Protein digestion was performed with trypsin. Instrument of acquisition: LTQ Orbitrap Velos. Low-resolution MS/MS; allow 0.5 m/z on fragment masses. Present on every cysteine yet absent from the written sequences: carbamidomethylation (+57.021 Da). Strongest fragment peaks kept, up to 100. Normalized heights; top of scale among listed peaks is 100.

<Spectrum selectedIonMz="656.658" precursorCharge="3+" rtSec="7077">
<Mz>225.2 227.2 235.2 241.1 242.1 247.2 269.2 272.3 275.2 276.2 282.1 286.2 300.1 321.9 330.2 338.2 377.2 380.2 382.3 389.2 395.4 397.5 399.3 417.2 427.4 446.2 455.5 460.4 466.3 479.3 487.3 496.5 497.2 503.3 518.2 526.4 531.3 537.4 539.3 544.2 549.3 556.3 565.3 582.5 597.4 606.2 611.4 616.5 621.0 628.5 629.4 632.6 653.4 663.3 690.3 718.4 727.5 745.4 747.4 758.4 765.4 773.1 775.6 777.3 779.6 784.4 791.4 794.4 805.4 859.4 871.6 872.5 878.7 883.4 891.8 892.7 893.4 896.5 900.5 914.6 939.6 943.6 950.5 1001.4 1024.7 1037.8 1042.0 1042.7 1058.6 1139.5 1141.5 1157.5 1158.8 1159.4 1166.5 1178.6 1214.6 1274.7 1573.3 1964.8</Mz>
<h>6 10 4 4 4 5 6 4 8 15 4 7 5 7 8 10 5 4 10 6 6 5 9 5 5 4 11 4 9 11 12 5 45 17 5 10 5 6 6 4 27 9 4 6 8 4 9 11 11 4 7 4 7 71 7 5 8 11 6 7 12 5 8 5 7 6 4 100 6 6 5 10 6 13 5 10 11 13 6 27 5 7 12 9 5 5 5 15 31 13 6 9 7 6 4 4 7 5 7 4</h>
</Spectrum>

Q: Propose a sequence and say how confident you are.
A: QGTLDRPYSGVMNCLTR, probability 99%

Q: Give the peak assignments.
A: y2 at 276.2 | y3 at 389.2 | y4 at 549.3 | y4^2+ at 275.2 | y5 at 663.3 | y6 at 794.4 | y7 at 893.4 | y8 at 950.5 | y12^2+ at 727.5 | b8^2+ at 466.3 | y4-H2O at 531.3 | b3-H2O at 269.2 | b4-H2O at 382.3 | b5-H2O at 497.2 | b10-NH3 at 1058.6 | a5 at 487.3 | y15-NH3^2+ or y15-H2O^2+ at 883.4

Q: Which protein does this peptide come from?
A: ADP/ATP translocase (ANT, A7LBL5), residues 60 to 76; the same sequence is also encoded elsewhere (other genes: 3).